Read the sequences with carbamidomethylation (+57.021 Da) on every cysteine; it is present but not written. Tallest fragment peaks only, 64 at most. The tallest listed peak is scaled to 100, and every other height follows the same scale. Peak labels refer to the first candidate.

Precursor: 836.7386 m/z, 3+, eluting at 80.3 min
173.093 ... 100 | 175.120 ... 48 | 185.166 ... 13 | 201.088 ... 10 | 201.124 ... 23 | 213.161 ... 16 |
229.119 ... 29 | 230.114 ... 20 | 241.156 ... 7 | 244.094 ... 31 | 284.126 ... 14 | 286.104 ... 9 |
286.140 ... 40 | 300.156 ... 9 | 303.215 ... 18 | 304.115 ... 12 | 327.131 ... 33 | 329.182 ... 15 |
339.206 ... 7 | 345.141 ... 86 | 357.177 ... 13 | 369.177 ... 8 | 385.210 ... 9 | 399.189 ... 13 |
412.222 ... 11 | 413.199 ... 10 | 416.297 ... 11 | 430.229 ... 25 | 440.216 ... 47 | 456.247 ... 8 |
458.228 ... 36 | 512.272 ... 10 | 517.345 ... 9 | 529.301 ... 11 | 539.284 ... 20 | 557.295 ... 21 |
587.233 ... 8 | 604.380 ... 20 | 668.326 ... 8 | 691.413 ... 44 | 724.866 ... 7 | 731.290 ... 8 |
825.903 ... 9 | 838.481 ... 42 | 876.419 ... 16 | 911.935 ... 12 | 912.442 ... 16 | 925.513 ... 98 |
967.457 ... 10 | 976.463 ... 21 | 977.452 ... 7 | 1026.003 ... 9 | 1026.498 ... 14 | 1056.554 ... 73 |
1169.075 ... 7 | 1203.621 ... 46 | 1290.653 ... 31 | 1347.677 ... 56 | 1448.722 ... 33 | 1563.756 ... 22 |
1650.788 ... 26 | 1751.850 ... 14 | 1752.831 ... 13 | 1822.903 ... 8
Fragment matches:
m/z 175.120: y1
m/z 303.215: y2
m/z 416.297: y3
m/z 517.345: y4
m/z 604.380: y5
m/z 691.413: y6
m/z 838.481: y7
m/z 925.513: y8
m/z 1056.554: y9
m/z 1203.621: y10
m/z 1290.653: y11
m/z 1347.677: y12
m/z 1448.722: y13
m/z 724.866: y13^2
m/z 1563.756: y14
m/z 1650.788: y15
m/z 825.903: y15^2
m/z 876.419: y16^2
m/z 911.935: y17^2
m/z 976.463: y18^2
m/z 1026.003: y19^2
m/z 173.093: b2
m/z 230.114: b3
m/z 345.141: b4
m/z 458.228: b5
m/z 557.295: b6
m/z 967.457: y18-18^2
m/z 327.131: b4-18
m/z 440.216: b5-18
m/z 539.284: b6-18
m/z 668.326: b7-18
m/z 430.229: a5
m/z 529.301: a6
m/z 185.166: int. LV-28
m/z 201.088: int. EA
m/z 201.124: int. DL-28
m/z 213.161: int. LV
m/z 229.119: int. DL
m/z 244.094: int. AGD
m/z 286.104: int. TSD-18
m/z 286.140: int. GDL
m/z 300.156: int. VEA
m/z 304.115: int. TSD
m/z 357.177: int. AGDL
m/z 385.210: int. GDLV
m/z 912.442: y17^2 M+1
m/z 1026.498: y19^2 M+1
Call: TAGDLVEATSDTGSFMSFSSTLKR
How sure: 99%
Modified residues: none
Formula: C106H170N28O40S
Precursor error: +3.6 ppm
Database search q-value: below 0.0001
Order taken from the database: T1-A2

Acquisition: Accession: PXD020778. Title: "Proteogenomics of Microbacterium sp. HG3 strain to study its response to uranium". Sample species: Microbacterium sp. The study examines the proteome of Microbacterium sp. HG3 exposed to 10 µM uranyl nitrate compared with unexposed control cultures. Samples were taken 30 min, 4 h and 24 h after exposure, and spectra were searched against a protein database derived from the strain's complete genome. Sample conditions: strain: HG3. Protease for the digest: trypsin. Instrument: Q Exactive HF.